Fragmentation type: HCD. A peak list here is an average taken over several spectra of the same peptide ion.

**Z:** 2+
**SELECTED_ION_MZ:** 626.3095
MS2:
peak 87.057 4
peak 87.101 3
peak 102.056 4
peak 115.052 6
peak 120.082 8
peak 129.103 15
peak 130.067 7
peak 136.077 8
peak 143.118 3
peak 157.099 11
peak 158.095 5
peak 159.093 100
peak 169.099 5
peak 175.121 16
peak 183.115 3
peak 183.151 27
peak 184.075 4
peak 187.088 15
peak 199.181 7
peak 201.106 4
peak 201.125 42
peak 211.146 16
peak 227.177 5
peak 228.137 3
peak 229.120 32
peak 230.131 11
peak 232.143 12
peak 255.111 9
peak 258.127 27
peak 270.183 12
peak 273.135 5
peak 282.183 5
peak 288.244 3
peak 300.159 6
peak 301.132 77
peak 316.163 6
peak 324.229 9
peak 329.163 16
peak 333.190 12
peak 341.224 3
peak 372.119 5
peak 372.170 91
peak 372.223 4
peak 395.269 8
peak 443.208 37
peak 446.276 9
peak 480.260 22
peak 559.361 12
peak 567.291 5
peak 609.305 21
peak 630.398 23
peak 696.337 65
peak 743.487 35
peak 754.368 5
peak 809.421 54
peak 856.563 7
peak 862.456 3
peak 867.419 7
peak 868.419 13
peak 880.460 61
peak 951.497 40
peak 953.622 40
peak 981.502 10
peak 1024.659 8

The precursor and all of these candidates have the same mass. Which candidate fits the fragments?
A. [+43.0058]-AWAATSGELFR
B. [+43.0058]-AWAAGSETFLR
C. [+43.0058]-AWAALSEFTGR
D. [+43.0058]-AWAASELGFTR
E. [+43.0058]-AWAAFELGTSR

Selected: C, [+43.0058]-AWAALSEFTGR.

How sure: firm
Annotation: 175.121 [y1]; 232.143 [y2]; 333.190 [y3]; 480.260 [y4]; 609.305 [y5]; 696.337 [y6]; 809.421 [y7]; 880.460 [y8]; 951.497 [y9]; 115.052 [b1]; 301.132 [b2]; 372.170 [b3]; 443.208 [b4]; 158.095 [y1-NH3]; 316.163 [y3-NH3]; 862.456 [y8-H2O]; 87.057 [a1]; 273.135 [a2]; 183.115 [internal LS-H2O]; 201.125 [internal LS]; 230.131 [internal WA-CO]; 258.127 [internal WA]; 329.163 [internal WAA]; 102.056 [immonium E]; 120.082 [immonium F]; 159.093 [immonium W]